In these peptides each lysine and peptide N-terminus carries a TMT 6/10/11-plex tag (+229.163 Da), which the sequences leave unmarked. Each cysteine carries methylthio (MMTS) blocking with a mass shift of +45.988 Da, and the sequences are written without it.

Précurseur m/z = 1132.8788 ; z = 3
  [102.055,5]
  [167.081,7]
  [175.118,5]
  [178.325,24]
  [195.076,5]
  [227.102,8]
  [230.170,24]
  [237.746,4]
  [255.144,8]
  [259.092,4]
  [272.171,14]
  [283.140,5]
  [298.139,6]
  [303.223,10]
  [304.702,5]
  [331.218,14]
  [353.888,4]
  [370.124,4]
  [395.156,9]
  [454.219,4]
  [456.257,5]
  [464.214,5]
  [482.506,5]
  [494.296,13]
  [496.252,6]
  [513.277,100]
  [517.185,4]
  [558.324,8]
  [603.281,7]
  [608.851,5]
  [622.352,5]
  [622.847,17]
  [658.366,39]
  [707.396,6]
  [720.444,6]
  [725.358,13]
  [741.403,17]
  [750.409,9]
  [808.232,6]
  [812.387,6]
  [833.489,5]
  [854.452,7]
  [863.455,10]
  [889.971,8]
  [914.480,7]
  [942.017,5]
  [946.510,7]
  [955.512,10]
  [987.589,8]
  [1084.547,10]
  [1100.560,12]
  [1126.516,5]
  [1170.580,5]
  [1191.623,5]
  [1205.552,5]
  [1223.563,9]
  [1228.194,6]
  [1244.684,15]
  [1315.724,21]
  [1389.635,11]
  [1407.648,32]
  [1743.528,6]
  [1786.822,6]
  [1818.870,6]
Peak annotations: y1+ +R = 175.118, y2+ +P = 272.171, y4+ +PS = 456.257, y5+ +G = 513.277, y7+ +PD = 725.358, y8+ +S = 812.387, y11+ +GQE = 1126.516, y12+ +P = 1223.563, y14+ +PS = 1407.648, b1+ +T = 331.218, b5+ = 987.589, b5++ = 494.296, b6++ +Q = 558.324, b7+ +E = 1244.684, b7++ = 622.847, b8+ +A = 1315.724, b8++ = 658.366, y2-NH3+ = 255.144, y5-NH3+ = 496.252, y12-H2O++ = 603.281, y14-H2O+ = 1389.635, b10-H3PO4++ = 741.403, b12-H3PO4++ = 854.452, b13-H3PO4++ = 889.971, b14-H3PO4++ = 946.510, a1+ = 303.223, int(PE) = 227.102, int(PGQ) = 283.140, int(EAP) = 298.139, int(PSKDQE) = 914.480, imm(E) = 102.055, intact tag = 230.170
Matches:
  TPSKDQEAPS[Phospho]PEALPSPGQESPDGPSPR (confidence 0.99)
Mods: phosphorylation on S10
Share of listed intensity explained: 68%
Bond coverage: 14 of 27
Protein match: Striated muscle-specific serine/threonine-protein kinase (Speg, Q62407)
Protein positions: 1984-2011
Species: Mus musculus
Order taken from the database: P2-D5, P9-L14, P15-S16, G18-E20, P22-D23, P25-S26

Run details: Organism: Mus musculus. Recorded for this sample: strain: C57BL/6J; material: quadriceps muscle; extract: TiO2 phosphopeptide enrichment (acetyl-lysine flow-through); sex: female; mixed groups: young, aged, aged + Corylin, pooled reference. Proteolysis: trypsin. These spectra were measured on Orbitrap Fusion Lumos.